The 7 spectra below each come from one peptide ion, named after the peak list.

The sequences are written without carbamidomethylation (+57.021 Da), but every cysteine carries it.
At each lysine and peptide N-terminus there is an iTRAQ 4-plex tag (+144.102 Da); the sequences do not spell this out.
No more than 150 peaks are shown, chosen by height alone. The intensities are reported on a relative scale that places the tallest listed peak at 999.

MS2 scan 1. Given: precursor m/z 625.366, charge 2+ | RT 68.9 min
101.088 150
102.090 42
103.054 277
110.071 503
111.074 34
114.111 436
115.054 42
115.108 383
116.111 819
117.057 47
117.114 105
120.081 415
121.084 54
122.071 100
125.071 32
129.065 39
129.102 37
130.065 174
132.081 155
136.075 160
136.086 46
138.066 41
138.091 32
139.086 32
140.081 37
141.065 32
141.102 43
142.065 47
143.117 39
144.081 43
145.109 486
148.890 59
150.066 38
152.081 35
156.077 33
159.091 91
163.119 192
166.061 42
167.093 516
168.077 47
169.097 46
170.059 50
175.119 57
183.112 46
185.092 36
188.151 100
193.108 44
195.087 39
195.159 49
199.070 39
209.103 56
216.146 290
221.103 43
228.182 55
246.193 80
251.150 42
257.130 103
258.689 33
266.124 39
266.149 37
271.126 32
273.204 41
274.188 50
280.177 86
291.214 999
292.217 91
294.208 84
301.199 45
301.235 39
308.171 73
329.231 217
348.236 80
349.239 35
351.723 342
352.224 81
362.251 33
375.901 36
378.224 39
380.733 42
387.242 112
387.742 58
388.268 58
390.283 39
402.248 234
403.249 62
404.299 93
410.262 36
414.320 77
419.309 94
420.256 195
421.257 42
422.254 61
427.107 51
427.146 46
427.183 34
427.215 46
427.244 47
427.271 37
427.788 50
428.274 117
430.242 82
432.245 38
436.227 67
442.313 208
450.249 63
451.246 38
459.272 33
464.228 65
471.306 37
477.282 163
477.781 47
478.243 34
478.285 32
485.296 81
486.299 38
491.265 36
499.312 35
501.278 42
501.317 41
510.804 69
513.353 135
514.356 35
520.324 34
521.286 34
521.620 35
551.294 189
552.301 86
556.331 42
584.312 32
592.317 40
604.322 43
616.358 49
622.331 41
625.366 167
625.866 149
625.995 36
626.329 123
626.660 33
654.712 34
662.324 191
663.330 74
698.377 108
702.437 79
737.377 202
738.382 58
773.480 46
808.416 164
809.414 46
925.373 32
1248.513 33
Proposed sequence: AIIAWMEK
Certainty: 99%
Mods: only the fixed ones; Observed mass: 1248.717 Da
Fragment matches: y1 = 291.214, reporter ion = 116.111, intact tag = 145.109, reporter ion = 114.111, reporter ion = 115.108, b1 = 216.146, y2-H2O = 402.248, b2 = 329.231, b3 = 442.313, y4 = 737.377, y2 = 420.256, y3 = 551.294, p²⁺ = 625.366, y5 = 808.416, p²⁺ isotope = 625.866, b4 = 513.353, reporter ion = 117.114, a1 = 188.151, y1 isotope = 292.217, imm W = 159.091, y3 isotope = 552.301, a3 = 414.320, y2-H2O isotope = 403.249, y4 isotope = 738.382, y1-NH3 = 274.188, p-H2O²⁺ = 616.358, y5 isotope = 809.414, y2 isotope = 421.257, y1-H2O = 273.204, a2 = 301.235, b4 isotope = 514.356

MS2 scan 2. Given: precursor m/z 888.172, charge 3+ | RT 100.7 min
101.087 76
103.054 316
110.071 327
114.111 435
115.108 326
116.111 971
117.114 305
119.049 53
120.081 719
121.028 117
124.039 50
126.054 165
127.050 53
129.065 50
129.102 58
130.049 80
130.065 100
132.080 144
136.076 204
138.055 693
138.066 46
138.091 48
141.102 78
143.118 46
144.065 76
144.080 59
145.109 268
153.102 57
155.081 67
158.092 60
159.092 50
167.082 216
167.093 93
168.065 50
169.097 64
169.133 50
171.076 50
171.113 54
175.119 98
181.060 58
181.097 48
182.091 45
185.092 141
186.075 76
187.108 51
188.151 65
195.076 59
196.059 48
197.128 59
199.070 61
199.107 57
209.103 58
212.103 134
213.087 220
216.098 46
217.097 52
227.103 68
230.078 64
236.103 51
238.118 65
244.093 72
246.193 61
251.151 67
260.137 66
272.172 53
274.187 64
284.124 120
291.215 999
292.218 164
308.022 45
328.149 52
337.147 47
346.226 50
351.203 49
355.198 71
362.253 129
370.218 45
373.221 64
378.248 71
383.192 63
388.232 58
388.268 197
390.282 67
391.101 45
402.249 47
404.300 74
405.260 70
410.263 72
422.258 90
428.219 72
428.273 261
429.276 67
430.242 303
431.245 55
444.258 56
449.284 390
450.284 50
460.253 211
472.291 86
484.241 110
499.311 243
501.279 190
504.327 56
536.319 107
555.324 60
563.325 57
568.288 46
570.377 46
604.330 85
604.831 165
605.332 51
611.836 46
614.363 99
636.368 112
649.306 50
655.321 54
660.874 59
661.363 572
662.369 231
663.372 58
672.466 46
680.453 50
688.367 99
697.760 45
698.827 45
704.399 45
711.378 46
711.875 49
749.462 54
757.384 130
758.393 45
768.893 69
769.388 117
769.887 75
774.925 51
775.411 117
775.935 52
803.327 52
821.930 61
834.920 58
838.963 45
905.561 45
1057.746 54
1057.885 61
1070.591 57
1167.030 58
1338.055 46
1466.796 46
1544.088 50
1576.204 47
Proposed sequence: DIVTNNGVIHLIDQVLIPDSAK
Certainty: 99%
Mods: only the fixed ones; Observed mass: 2661.494 Da
Fragment matches: y1 = 291.215, reporter ion = 116.111, y5 = 661.363, reporter ion = 114.111, y3 = 449.284, imm H = 110.071, reporter ion = 115.108, reporter ion = 117.114, intact tag = 145.109, y5 isotope = 662.369, y1 isotope = 292.218, y2 = 362.253, b3 = 472.291, b10²⁺ = 604.330, b1 = 260.137, y1-NH3 = 274.187, b2 = 373.221, b4-H2O = 555.324, b11²⁺ = 660.874, y5 2nd isotope = 663.372, b9 = 1070.591, b13²⁺ = 774.925, y3 isotope = 450.284, b14²⁺ = 838.963

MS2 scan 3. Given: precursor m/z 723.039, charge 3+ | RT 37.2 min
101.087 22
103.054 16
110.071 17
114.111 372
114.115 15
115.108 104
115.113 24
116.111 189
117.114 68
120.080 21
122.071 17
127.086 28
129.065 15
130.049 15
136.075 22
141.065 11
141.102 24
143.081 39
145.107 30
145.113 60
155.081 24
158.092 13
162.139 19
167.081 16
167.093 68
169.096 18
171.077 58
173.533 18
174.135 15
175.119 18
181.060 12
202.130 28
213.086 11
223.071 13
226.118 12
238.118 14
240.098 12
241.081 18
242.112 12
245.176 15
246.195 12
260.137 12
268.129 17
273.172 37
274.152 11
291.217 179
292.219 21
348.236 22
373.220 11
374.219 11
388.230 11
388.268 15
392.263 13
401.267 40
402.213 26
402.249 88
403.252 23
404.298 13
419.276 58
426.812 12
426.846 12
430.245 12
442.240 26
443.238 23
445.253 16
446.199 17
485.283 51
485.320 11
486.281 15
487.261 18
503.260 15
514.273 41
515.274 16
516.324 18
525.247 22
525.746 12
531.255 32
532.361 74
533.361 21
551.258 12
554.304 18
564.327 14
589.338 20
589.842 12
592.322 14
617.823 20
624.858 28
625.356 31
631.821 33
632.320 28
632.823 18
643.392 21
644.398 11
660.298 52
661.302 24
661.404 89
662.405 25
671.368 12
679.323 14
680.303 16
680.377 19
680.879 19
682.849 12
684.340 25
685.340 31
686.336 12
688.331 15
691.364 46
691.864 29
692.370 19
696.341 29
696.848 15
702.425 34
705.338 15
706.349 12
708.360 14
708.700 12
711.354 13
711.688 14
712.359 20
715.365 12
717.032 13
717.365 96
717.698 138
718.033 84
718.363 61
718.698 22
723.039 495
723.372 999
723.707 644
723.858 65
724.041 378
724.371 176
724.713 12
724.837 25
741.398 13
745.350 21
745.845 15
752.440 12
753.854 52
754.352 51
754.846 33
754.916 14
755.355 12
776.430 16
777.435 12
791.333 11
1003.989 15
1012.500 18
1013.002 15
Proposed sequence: QEEEMQAKEDELQK
Certainty: 90%
Mods: only the fixed ones; Observed mass: 2166.095 Da
Fragment matches: p³⁺ isotope = 723.372, p³⁺ 2nd isotope = 723.707, p³⁺ = 723.039, p³⁺ 3rd isotope = 724.041, reporter ion = 114.111, reporter ion = 116.111, y1 = 291.217, p-NH3³⁺ isotope = 717.698, reporter ion = 115.108, p-NH3³⁺ = 717.365, y4 = 661.404, y2-NH3 = 402.249, p-NH3³⁺ 2nd isotope = 718.033, y3 = 532.361, reporter ion = 117.114, p-NH3³⁺ 3rd isotope = 718.363, y2 = 419.276, b10²⁺ = 753.854, b4 = 660.298, b10²⁺ isotope = 754.352, y2-H2O = 401.267, b1 = 273.172, b8²⁺ = 631.821, b3 = 531.255, y8²⁺ isotope = 625.356, b9²⁺ = 696.341, y8²⁺ = 624.858, y13³⁺ = 632.320, b2 = 402.213, y4 isotope = 662.405, reporter ion = 115.113, b4 isotope = 661.302, y2-NH3 isotope = 403.252, y4-H2O = 643.392, y1 isotope = 292.219, b10-NH3²⁺ = 745.350, y3 isotope = 533.361, y7²⁺ = 589.338, y9-NH3²⁺ isotope = 680.879, y9-NH3²⁺ = 680.377, y5 = 776.430, reporter ion = 114.115, b10-NH3²⁺ isotope = 745.845, a1 = 245.176, b9²⁺ isotope = 696.848, a3 = 503.260, p-H2O³⁺ = 717.032, y5 isotope = 777.435, y7²⁺ isotope = 589.842, b5 = 791.333, y4-H2O isotope = 644.398, a2 = 374.219

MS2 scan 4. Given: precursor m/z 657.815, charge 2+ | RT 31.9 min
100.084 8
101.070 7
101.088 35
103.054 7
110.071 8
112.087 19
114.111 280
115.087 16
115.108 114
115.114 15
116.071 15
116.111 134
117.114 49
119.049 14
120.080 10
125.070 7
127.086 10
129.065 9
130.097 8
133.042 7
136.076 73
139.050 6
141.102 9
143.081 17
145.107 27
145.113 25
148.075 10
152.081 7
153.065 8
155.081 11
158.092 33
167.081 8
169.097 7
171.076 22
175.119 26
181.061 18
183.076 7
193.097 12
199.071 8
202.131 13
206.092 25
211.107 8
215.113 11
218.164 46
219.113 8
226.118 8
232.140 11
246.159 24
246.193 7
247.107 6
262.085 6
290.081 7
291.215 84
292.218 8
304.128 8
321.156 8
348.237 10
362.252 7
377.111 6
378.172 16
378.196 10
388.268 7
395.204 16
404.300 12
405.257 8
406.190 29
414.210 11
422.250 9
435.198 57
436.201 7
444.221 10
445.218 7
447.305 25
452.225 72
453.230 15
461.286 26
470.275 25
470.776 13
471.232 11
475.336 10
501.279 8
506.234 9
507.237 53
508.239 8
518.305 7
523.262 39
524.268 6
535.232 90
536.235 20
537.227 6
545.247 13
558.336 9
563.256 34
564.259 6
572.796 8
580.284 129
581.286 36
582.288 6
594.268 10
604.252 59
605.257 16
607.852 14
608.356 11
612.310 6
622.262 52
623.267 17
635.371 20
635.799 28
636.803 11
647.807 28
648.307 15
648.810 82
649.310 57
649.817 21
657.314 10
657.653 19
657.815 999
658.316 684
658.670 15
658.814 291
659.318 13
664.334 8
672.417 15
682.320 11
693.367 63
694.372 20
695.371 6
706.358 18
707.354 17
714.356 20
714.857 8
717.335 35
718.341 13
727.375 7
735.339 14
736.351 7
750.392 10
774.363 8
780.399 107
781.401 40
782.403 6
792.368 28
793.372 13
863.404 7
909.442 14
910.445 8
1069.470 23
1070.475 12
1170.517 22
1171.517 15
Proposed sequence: TCESLGAGGYR
Certainty: 99%
Mods: only the fixed ones; Observed mass: 1313.615 Da
Fragment matches: p²⁺ = 657.815, p²⁺ isotope = 658.316, p²⁺ 2nd isotope = 658.814, reporter ion = 114.111, reporter ion = 116.111, y6 = 580.284, reporter ion = 115.108, y8 = 780.399, b3 = 535.232, p-H2O²⁺ = 648.810, imm Y = 136.076, y4 = 452.225, y7 = 693.367, b4-H2O = 604.252, p-H2O²⁺ isotope = 649.310, y4-NH3 = 435.198, a3 = 507.237, b4 = 622.262, reporter ion = 117.114, a1 = 218.164, y8 isotope = 781.401, y5 = 523.262, y6 isotope = 581.286, b5-H2O = 717.335, y6-NH3 = 563.256, y1-NH3 = 158.092, b2 = 406.190, b6 = 792.368, y1 = 175.119, b1 = 246.159, y10 = 1069.470, p-H2O²⁺ 2nd isotope = 649.817, b3 isotope = 536.235, y7 isotope = 694.372, imm R-NH3 = 112.087, b4 isotope = 623.267, a5 = 707.354, b4-H2O isotope = 605.257, y3 = 395.204, y4 isotope = 453.230, reporter ion = 115.114, y9 = 909.442, b5 = 735.339, b6 isotope = 793.372, p²⁺ 3rd isotope = 659.318, b5-H2O isotope = 718.341, y10 isotope = 1070.475, a2 = 378.196, a4 = 594.268, int GA = 129.065, y5-NH3 = 506.234, y2-NH3 = 321.156, a3 isotope = 508.239, y9 isotope = 910.445, b6-H2O = 774.363, int CE = 290.081, y4-NH3 isotope = 436.201, b7 = 863.404, int GA-CO = 101.070, imm C(cam) = 133.042, y8 2nd isotope = 782.403, y6-NH3 isotope = 564.259, y5 isotope = 524.268, y6 2nd isotope = 582.288, int CE-CO = 262.085, y7 2nd isotope = 695.371, int CES = 377.111

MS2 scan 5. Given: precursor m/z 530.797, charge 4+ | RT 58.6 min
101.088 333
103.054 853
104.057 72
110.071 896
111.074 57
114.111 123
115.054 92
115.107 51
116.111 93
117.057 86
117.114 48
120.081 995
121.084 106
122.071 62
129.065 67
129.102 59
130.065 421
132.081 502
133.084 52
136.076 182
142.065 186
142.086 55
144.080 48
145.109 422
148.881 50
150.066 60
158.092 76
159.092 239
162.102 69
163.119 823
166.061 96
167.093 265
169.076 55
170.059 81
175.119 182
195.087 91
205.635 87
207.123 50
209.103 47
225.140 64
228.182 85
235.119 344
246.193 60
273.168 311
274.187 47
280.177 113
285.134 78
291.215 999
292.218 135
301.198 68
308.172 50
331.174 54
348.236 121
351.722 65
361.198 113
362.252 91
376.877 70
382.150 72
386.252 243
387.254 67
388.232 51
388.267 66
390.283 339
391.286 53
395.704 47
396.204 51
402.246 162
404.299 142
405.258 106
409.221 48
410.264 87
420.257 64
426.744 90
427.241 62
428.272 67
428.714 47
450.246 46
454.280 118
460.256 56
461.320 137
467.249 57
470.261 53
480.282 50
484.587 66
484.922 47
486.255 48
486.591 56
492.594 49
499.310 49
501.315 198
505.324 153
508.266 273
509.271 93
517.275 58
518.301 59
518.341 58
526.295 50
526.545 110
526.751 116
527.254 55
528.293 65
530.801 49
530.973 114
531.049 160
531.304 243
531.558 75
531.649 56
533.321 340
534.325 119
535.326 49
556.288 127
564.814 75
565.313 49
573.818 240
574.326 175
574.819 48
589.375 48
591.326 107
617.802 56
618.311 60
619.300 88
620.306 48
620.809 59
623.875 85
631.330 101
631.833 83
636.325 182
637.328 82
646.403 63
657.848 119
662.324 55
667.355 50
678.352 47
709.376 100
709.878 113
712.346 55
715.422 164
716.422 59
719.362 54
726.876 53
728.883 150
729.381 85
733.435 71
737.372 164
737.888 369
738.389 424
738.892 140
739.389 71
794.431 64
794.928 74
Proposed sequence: QIFLGGVDKHTQFWR
Certainty: 99%
Mods: only the fixed ones; Observed mass: 2119.159 Da
Fragment matches: imm F = 120.081, imm H = 110.071, y11²⁺ isotope = 738.389, intact tag = 145.109, y11²⁺ = 737.888, b3 = 533.321, b1 = 273.168, y3 = 508.266, b2 = 386.252, y7²⁺ = 573.818, imm W = 159.092, y4 = 636.325, y1 = 175.119, y5 = 737.372, a3 = 505.324, y11-H2O²⁺ = 728.883, y11²⁺ 2nd isotope = 738.892, reporter ion = 114.111, b3 isotope = 534.325, y2 = 361.198, y10²⁺ isotope = 709.878, p-NH3⁴⁺ = 526.545, imm F isotope = 121.084, y8²⁺ = 631.330, y10²⁺ = 709.376, y3 isotope = 509.271, reporter ion = 116.111, y4-NH3 = 619.300, y11-H2O²⁺ isotope = 729.381, b9²⁺ = 623.875, y8²⁺ isotope = 631.833, y4 isotope = 637.328, y1-NH3 = 158.092, y7-H2O²⁺ = 564.814, y12²⁺ isotope = 794.928, y11²⁺ 3rd isotope = 739.389, b2 isotope = 387.254, y12²⁺ = 794.431, b4 = 646.403, y4-H2O = 618.311, imm H isotope = 111.074, y5-H2O = 719.362, reporter ion = 115.107, p-H2O⁴⁺ = 526.295, b3 2nd isotope = 535.326, y7-H2O²⁺ isotope = 565.313, p⁴⁺ = 530.801, reporter ion = 117.114, y4-NH3 isotope = 620.306, y6-H2O²⁺ = 428.714

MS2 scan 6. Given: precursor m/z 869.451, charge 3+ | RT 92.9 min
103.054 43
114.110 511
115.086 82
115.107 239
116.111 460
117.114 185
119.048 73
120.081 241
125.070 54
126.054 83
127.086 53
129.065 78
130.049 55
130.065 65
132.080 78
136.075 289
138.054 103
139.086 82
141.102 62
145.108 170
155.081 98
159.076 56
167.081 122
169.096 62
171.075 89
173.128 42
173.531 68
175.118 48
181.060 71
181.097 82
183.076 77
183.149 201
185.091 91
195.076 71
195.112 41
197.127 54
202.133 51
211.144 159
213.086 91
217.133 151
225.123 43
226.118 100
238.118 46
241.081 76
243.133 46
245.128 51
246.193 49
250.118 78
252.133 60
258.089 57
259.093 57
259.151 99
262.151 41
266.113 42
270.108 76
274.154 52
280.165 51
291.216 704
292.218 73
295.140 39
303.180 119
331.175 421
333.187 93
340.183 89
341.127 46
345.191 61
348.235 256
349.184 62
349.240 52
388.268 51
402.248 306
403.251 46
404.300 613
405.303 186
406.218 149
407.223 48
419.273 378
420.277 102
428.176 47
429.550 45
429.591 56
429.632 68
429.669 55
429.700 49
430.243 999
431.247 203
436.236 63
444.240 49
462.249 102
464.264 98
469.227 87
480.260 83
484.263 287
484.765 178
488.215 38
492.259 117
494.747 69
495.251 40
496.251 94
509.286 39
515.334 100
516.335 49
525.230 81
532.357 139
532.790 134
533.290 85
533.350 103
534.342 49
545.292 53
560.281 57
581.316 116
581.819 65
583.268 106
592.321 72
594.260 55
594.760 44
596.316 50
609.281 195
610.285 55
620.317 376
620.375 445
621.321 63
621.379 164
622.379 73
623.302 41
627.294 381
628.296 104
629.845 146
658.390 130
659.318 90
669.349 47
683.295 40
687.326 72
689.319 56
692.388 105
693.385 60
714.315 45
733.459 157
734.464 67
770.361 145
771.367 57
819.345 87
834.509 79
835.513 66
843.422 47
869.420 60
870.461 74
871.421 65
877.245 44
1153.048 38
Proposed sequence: GEVPCTVTSASPLEEATLSELK
Certainty: 90%
Mods: only the fixed ones; Observed mass: 2605.331 Da
Fragment matches: b3 = 430.243, y1 = 291.216, y2 = 404.300, reporter ion = 114.110, reporter ion = 116.111, y4 = 620.375, b2 = 331.175, a3 = 402.248, reporter ion = 115.107, b3 isotope = 431.247, y2 isotope = 405.303, reporter ion = 117.114, intact tag = 145.108, y4 isotope = 621.379, y5 = 733.459, b6-H2O = 770.361, a2 = 303.180, y3-H2O = 515.334, int PLEE = 469.227, y6 = 834.509, y1 isotope = 292.218, y4 2nd isotope = 622.379, b5 = 687.326, y5 isotope = 734.464, y6 isotope = 835.513, b6-H2O isotope = 771.367, b1 = 202.133, y3-H2O isotope = 516.335, a3 isotope = 403.251, b4-H2O = 509.286

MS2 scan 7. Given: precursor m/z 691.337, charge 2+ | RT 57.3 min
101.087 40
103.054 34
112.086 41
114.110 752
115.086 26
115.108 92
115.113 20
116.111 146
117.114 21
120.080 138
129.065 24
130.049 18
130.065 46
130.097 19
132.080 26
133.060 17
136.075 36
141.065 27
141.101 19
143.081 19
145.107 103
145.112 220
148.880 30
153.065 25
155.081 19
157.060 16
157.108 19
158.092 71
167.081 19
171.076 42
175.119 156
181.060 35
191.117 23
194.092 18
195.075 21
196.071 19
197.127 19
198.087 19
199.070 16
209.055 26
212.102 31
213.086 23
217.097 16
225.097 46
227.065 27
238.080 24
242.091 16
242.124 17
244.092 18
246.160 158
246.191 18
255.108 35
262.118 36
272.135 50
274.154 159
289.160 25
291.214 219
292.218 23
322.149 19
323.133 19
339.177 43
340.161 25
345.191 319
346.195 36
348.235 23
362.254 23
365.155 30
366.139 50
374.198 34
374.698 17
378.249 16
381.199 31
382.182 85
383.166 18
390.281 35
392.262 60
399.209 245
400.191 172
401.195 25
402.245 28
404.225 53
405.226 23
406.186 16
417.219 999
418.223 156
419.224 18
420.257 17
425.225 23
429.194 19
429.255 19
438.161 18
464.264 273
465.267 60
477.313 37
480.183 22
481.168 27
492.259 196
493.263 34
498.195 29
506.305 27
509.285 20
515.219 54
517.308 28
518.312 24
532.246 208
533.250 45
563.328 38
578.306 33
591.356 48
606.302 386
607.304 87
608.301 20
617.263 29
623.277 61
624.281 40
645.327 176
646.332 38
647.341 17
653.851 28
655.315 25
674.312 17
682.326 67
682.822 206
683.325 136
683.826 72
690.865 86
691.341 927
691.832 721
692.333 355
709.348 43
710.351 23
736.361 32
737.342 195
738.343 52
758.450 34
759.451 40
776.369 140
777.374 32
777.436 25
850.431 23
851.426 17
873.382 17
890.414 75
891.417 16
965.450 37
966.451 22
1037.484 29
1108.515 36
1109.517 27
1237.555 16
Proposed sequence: EAFNMIDQNR
Certainty: 99%
Mods: only the fixed ones; Observed mass: 1380.659 Da
Fragment matches: y3 = 417.219, reporter ion = 114.110, b4 = 606.302, b2 = 345.191, a3 = 464.264, y3-H2O = 399.209, y4 = 532.246, p-NH3²⁺ = 682.822, b3 = 492.259, b5 = 737.342, y5 = 645.327, y3-NH3 = 400.191, b1 = 274.154, a1 = 246.160, y1 = 175.119, y3 isotope = 418.223, reporter ion = 116.111, y6 = 776.369, imm F = 120.080, p-NH3²⁺ isotope = 683.325, reporter ion = 115.108, b4 isotope = 607.304, y7 = 890.414, p-NH3²⁺ 2nd isotope = 683.826, y1-NH3 = 158.092, p-H2O²⁺ = 682.326, a3 isotope = 465.267, y4-NH3 = 515.219, b5 isotope = 738.343, y2-NH3 = 272.135, y4 isotope = 533.250, a5 = 709.348, imm R-NH3 = 112.086, y5 isotope = 646.332, b7 = 965.450, y9 = 1108.515, int FN = 262.118, b2 isotope = 346.195, b3 isotope = 493.263, a4 = 578.306, y6 isotope = 777.374, y8 = 1037.484, y9 isotope = 1109.517, y3-NH3 isotope = 401.195, y2 = 289.160, b6 = 850.431, a5 isotope = 710.351, b7 isotope = 966.451, reporter ion = 117.114, reporter ion = 115.113, y1-H2O = 157.108, y3 2nd isotope = 419.224, int DQ = 244.092, y5 2nd isotope = 647.341, y7-NH3 = 873.382, y7 isotope = 891.417

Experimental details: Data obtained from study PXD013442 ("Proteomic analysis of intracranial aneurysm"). The sample comes from Homo sapiens. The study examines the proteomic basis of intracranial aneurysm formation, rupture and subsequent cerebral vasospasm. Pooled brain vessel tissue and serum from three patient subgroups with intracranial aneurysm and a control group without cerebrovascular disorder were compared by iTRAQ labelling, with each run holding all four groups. Sample conditions: material: brain vessel tissue; groups in itraq mix: control and three intracranial aneurysm subgroups (pooled). Protease: trypsin. Recorded with HCD fragmentation (instrument: LTQ Orbitrap).